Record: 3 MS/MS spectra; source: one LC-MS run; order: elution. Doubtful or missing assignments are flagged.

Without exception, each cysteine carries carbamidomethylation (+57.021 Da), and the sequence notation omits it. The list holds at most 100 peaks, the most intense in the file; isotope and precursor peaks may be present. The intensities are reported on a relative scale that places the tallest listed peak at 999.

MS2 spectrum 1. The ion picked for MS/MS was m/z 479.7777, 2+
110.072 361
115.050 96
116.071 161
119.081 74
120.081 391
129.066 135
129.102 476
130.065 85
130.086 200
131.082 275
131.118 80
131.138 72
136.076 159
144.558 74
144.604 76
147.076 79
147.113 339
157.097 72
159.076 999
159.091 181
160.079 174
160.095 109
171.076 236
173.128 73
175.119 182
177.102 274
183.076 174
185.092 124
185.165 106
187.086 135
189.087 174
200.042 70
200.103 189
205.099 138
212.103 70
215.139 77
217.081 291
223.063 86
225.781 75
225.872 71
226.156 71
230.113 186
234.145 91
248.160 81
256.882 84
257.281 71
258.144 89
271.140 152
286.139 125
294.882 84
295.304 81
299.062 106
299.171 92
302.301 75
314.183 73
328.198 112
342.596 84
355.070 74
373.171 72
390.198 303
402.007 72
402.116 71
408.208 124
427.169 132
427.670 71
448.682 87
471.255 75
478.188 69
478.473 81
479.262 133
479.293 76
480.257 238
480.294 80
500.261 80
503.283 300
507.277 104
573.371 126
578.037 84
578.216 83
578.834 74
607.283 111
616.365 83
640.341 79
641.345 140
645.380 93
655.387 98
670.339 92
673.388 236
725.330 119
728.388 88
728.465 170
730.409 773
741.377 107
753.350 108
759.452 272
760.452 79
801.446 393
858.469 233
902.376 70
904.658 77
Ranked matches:
1. AQWAK[+114.0429]LK 0.40
2. another sequence or form 0.60
Peak identities:
147.113: y1
573.371: y4
759.452: y5
200.103: b2
129.102: y1-H2O
130.086: y1-NH3
183.076: b2-NH3
471.255: precursor-NH3++
159.091: immonium W
760.452: y5 13C
Likely interfering peptide: TGAGGLINEK (2+), giving b2 159.076, b3 230.113, y3 390.198, y4 503.283, y5 616.365, y6 673.388, y7 730.409, y8 801.446, y9 858.469

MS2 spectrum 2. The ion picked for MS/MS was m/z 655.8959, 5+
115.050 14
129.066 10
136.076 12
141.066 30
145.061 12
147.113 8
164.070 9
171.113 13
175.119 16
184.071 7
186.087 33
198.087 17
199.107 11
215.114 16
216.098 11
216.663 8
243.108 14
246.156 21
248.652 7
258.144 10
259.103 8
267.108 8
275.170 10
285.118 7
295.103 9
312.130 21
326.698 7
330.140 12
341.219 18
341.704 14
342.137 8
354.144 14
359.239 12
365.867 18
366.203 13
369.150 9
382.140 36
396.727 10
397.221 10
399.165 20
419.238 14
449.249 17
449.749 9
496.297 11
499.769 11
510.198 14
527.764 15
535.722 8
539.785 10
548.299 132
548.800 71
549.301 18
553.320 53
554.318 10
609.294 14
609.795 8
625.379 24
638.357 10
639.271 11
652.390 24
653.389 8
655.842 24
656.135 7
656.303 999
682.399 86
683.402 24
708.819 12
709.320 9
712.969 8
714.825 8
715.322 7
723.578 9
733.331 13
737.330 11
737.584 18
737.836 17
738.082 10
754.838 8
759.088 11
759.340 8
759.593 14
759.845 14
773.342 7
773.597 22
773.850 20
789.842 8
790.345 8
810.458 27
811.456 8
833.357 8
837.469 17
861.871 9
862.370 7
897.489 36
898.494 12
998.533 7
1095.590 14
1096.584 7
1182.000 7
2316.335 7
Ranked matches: unidentified

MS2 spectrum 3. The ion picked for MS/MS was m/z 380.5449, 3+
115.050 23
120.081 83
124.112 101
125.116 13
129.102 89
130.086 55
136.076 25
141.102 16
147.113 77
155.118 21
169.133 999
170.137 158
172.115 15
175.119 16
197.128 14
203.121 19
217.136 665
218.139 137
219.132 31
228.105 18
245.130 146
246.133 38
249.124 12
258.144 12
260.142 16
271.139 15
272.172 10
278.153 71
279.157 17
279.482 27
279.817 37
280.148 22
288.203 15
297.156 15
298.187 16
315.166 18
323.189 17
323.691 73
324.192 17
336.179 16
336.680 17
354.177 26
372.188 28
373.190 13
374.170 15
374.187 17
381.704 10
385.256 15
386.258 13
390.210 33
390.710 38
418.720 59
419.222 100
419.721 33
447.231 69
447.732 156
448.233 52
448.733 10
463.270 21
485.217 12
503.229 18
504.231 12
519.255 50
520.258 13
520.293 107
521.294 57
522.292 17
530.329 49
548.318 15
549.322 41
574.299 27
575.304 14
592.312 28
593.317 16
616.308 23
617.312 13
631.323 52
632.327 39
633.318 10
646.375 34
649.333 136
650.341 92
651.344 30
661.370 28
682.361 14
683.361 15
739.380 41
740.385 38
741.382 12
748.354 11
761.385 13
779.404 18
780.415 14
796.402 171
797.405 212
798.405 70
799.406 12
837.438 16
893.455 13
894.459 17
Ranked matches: not identified

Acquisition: The sample material stems from Phaffia rhodozyma. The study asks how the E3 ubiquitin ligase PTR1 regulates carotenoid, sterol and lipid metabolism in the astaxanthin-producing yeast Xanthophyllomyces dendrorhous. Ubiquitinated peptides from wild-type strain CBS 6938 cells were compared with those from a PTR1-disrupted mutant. The digest was prepared with trypsin. Spectra from Q Exactive HF-X, fragmentation method HCD.